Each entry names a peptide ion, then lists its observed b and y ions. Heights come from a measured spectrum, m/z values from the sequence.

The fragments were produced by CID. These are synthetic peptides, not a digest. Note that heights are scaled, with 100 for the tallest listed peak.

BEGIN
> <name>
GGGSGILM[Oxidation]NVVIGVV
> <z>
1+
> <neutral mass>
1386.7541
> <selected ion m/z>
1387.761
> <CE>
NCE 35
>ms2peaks
542.293; 2 = b7
585.397; 1 = y6
689.329; 2 = b8
699.440; 1 = y7
803.372; 3 = b9
846.475; 2 = y8
902.440; 17 = b10
959.559; 4 = y9
1001.508; 24 = b11
1072.643; 1 = y10
1114.593; 62 = b12
1129.665; 1 = y11
1171.614; 18 = b13
1216.697; 2 = y12
1270.682; 100 = b14
1273.718; 2 = y13
END

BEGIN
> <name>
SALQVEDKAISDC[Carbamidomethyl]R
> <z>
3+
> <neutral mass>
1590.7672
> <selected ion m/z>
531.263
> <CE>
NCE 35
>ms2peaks
159.076; 2 = b2
175.119; 2 = y1
225.592; 1 = y3^2+
269.108; 8 = y4^2+
272.160; 7 = b3
325.650; 15 = y5^2+
335.150; 64 = y2
361.169; 1 = y6^2+
400.219; 8 = b4
425.216; 5 = y7^2+
436.230; 18 = b8^2+
450.177; 28 = y3
471.748; 100 = b9^2+
482.729; 9 = y8^2+
499.287; 12 = b5
537.209; 53 = y4
547.251; 15 = y9^2+
571.806; 29 = b11^2+
596.785; 32 = y10^2+
628.330; 3 = b6
629.320; 7 = b12^2+
650.293; 39 = y5
660.814; 54 = y11^2+
709.335; 2 = b13^2+
717.356; 77 = y12^2+
721.330; 4 = y6
743.357; 3 = b7
752.875; 2 = y13^2+
849.425; 1 = y7
871.452; 9 = b8
942.489; 71 = b9
964.452; 1 = y8
1055.573; 6 = b10
END

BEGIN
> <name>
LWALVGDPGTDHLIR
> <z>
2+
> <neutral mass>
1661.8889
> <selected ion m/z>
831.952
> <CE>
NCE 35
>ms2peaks
288.203; 1 = y2
300.171; 7 = b2
371.208; 11 = b3
401.287; 1 = y3
454.751; 3 = y8^2+
484.292; 8 = b4
512.265; 1 = y9^2+
538.346; 10 = y4
583.360; 13 = b5
590.309; 3 = y11^2+
631.812; 1 = b12^2+
640.382; 3 = b6
646.852; 4 = y12^2+
653.373; 4 = y5
682.370; 8 = y13^2+
688.354; 1 = b13^2+
754.421; 2 = y6
755.409; 34 = b7
775.410; 3 = y14^2+
811.442; 2 = y7
852.461; 1 = b8
908.495; 100 = y8
909.483; 24 = b9
1010.531; 1 = b10
1023.522; 7 = y9
1080.543; 45 = y10
1125.557; 1 = b11
1179.612; 15 = y11
1262.616; 1 = b12
1292.696; 3 = y12
1363.733; 2 = y13
1375.700; 2 = b13
1488.785; 3 = b14
END

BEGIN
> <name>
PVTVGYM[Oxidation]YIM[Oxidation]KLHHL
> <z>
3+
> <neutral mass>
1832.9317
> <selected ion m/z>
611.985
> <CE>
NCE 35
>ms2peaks
197.128; 4 = b2
260.156; 1 = y4^2+
269.161; 3 = y2
298.176; 3 = b3
324.203; 1 = y5^2+
397.245; 2 = b4
397.721; 2 = y6^2+
406.220; 2 = y3
454.263; 2 = y7^2+
454.266; 2 = b5
519.304; 4 = y4
535.794; 2 = y8^2+
617.329; 1 = b6
647.399; 2 = y5
658.325; 1 = b11^2+
690.844; 4 = y10^2+
719.354; 21 = y11^2+
764.365; 2 = b7
768.889; 12 = y12^2+
783.396; 14 = b13^2+
794.434; 3 = y6
819.413; 100 = y13^2+
851.926; 3 = b14^2+
868.947; 5 = y14^2+
907.518; 1 = y7
927.428; 1 = b8
1040.512; 1 = b9
1070.582; 1 = y8
1187.547; 1 = b10
1217.617; 1 = y9
1315.642; 1 = b11
1428.727; 1 = b12
1565.786; 1 = b13
END

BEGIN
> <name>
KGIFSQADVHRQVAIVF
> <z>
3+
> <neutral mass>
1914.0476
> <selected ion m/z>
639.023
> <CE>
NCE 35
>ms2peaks
186.124; 1 = b2
265.155; 9 = y2
267.158; 1 = b5^2+
299.208; 1 = b3
331.187; 1 = b6^2+
378.239; 1 = y3
424.219; 1 = b8^2+
446.276; 1 = b4
449.276; 1 = y4
485.285; 1 = y8^2+
534.819; 18 = y9^2+
542.283; 13 = b10^2+
548.344; 1 = y5
592.333; 1 = y10^2+
627.851; 1 = y11^2+
661.367; 1 = b6
676.403; 1 = y6
684.363; 2 = b12^2+
732.404; 1 = b7
733.897; 13 = b13^2+
735.397; 2 = y13^2+
769.415; 45 = b14^2+
808.931; 1 = y14^2+
825.957; 100 = b15^2+
832.504; 1 = y7
847.431; 16 = b8
865.473; 1 = y15^2+
875.492; 78 = b16^2+
893.984; 11 = y16^2+
946.499; 1 = b9
969.563; 1 = y8
1068.631; 1 = y9
1083.558; 1 = b10
1183.658; 1 = y10
1239.659; 1 = b11
1466.786; 1 = b13
END

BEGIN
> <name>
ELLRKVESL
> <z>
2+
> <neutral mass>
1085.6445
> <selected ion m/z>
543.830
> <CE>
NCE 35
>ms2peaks
219.134; 36 = y2
243.134; 16 = b2
256.663; 1 = b4^2+
288.174; 1 = y5^2+
348.177; 12 = y3
356.218; 2 = b3
366.224; 4 = y6^2+
370.245; 8 = b6^2+
422.766; 29 = y7^2+
434.766; 44 = b7^2+
447.245; 9 = y4
478.282; 89 = b8^2+
479.308; 100 = y8^2+
512.319; 33 = b4
575.340; 14 = y5
640.414; 32 = b5
731.441; 22 = y6
739.482; 75 = b6
844.525; 31 = y7
868.525; 66 = b7
955.557; 5 = b8
957.609; 1 = y8
END

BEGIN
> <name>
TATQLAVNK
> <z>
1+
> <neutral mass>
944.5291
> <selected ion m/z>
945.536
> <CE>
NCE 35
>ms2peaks
274.140; 2 = b3
360.224; 35 = y3
402.198; 13 = b4
431.261; 74 = y4
515.282; 33 = b5
544.345; 53 = y5
586.320; 82 = b6
672.404; 19 = y6
685.388; 100 = b7
773.452; 75 = y7
799.431; 23 = b8
844.489; 5 = y8
END

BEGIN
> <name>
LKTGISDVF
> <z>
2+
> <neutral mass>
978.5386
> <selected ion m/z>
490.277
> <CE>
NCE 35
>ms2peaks
166.086; 42 = y1
242.186; 28 = b2
257.173; 1 = b5^2+
265.155; 14 = y2
343.234; 3 = b3
358.203; 3 = b7^2+
380.182; 2 = y3
400.255; 4 = b4
407.737; 18 = b8^2+
433.735; 1 = y8^2+
467.214; 38 = y4
513.340; 30 = b5
580.298; 2 = y5
600.372; 8 = b6
637.319; 2 = y6
715.398; 22 = b7
738.367; 57 = y7
814.467; 100 = b8
866.462; 4 = y8
END

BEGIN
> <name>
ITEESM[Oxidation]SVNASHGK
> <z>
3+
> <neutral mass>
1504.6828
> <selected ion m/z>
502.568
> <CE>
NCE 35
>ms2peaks
147.113; 1 = y1
171.100; 1 = y3^2+
204.134; 1 = y2
214.616; 1 = y4^2+
215.139; 12 = b2
250.135; 1 = y5^2+
307.156; 1 = y6^2+
341.193; 1 = y3
344.182; 1 = b3
356.690; 1 = y7^2+
400.206; 1 = y8^2+
428.225; 3 = y4
473.224; 2 = b4
473.724; 2 = y9^2+
517.240; 9 = y10^2+
560.256; 1 = b5
581.761; 10 = y11^2+
613.305; 14 = y6
651.785; 1 = b12^2+
680.296; 1 = b13^2+
696.807; 100 = y13^2+
707.292; 1 = b6
712.374; 1 = y7
794.324; 2 = b7
799.406; 2 = y8
893.392; 1 = b8
946.441; 1 = y9
1007.435; 1 = b9
1033.473; 1 = y10
1078.472; 1 = b10
1162.516; 1 = y11
1165.504; 1 = b11
END

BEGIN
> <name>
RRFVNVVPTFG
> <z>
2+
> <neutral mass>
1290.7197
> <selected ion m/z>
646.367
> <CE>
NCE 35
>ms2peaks
223.108; 17 = y2
313.210; 5 = b2
324.155; 10 = y3
337.198; 23 = b5^2+
386.732; 35 = b6^2+
421.208; 83 = y4
436.267; 85 = b7^2+
460.278; 4 = b3
484.793; 17 = b8^2+
520.277; 14 = y5
535.317; 28 = b9^2+
559.346; 9 = b4
568.317; 2 = y10^2+
608.851; 67 = b10^2+
619.345; 4 = y6
673.389; 7 = b5
733.388; 1 = y7
772.458; 21 = b6
832.456; 1 = y8
871.526; 100 = b7
979.525; 1 = y9
1069.626; 2 = b9
1135.626; 4 = y10
1216.695; 1 = b10
END

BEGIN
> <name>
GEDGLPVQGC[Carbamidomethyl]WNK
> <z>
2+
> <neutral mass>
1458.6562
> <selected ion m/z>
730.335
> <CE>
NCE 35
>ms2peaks
261.156; 1 = y2
302.098; 3 = b3
359.120; 1 = b4
396.677; 1 = y6^2+
446.211; 1 = y7^2+
447.235; 2 = y3
472.204; 19 = b5
494.737; 7 = y8^2+
551.279; 2 = y9^2+
569.257; 1 = b6
579.790; 2 = y10^2+
607.266; 1 = y4
637.303; 5 = y11^2+
664.287; 9 = y5
668.325; 5 = b7
701.825; 4 = y12^2+
792.346; 9 = y6
796.384; 4 = b8
853.405; 1 = b9
891.414; 1 = y7
988.467; 100 = y8
1013.436; 2 = b10
1101.551; 1 = y9
1158.572; 1 = y10
1199.515; 4 = b11
1273.599; 1 = y11
1313.558; 2 = b12
END

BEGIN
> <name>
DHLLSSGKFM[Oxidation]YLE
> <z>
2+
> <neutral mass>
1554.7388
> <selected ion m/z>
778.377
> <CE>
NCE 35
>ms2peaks
253.093; 13 = b2
261.145; 3 = y2
366.177; 30 = b3
424.208; 4 = y3
452.218; 1 = y7^2+
479.261; 21 = b4
493.259; 1 = b9^2+
539.250; 1 = y9^2+
566.293; 13 = b5
566.776; 13 = b10^2+
571.243; 3 = y4
595.792; 1 = y10^2+
648.308; 22 = b11^2+
652.334; 1 = y11^2+
653.325; 4 = b6
704.850; 100 = b12^2+
710.347; 4 = b7
718.312; 4 = y5
720.863; 11 = y12^2+
838.442; 5 = b8
846.407; 3 = y6
903.428; 11 = y7
985.510; 3 = b9
990.460; 13 = y8
1077.492; 30 = y9
1132.546; 11 = b10
1190.576; 20 = y10
1295.609; 6 = b11
1303.660; 11 = y11
1408.693; 1 = b12
1440.719; 1 = y12
END

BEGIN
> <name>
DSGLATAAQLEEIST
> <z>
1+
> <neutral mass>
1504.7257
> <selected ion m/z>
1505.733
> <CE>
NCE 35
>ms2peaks
444.209; 1 = b5
545.257; 1 = b6
578.267; 1 = y5
616.294; 1 = b7
687.331; 2 = b8
691.351; 1 = y6
815.389; 5 = b9
819.409; 2 = y7
890.447; 2 = y8
928.473; 11 = b10
961.484; 1 = y9
1057.516; 11 = b11
1062.531; 1 = y10
1133.568; 1 = y11
1186.559; 31 = b12
1246.652; 1 = y12
1299.643; 100 = b13
1303.674; 1 = y13
1386.675; 31 = b14
1390.706; 1 = y14
END